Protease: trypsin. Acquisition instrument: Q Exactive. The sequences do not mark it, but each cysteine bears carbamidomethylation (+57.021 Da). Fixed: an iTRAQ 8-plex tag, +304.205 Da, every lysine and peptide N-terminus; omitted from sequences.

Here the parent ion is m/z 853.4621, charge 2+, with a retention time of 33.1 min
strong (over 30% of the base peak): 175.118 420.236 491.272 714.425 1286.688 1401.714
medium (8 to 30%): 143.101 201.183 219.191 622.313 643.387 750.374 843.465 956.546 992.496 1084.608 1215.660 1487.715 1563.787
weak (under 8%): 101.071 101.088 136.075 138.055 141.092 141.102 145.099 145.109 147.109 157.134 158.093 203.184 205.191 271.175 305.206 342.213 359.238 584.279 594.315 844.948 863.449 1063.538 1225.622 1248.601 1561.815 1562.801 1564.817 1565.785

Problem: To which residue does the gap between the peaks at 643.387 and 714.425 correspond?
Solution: A residue mass of 71.037, that of alanine (A), matches the observed gap of 71.038.

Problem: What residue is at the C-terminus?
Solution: Arginine, R.

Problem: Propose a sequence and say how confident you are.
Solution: DAMQLEAGAGVAIR (prob. 99%)

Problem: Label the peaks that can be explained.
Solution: 101.071 -> Q immonium; 158.093 -> y1-17; 175.118 -> y1; 271.175 -> y2-17; 342.213 -> y3-17; 359.238 -> y3; 420.236 -> b1; 491.272 -> b2; 594.315 -> a3; 622.313 -> b3; 643.387 -> y7; 714.425 -> y8; 750.374 -> b4; 843.465 -> y9; 844.948 -> precursor-17^2; 863.449 -> b5; 956.546 -> y10; 992.496 -> b6; 1063.538 -> b7; 1084.608 -> y11; 1215.660 -> y12; 1248.601 -> b10; 1286.688 -> y13; 1401.714 -> b12-17

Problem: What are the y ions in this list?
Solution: y1, y3, y7, y8, y9, y10, y11, y12 and y13.

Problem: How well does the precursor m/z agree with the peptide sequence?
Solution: Using the theoretical m/z of 853.4641, one obtains an error of -2.3 ppm.

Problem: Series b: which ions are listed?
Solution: b1, b2, b3, b4, b5, b6, b7 and b10.

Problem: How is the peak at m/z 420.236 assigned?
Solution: That's b1 at m/z 420.236, in other words the first residue (D), charge 1+.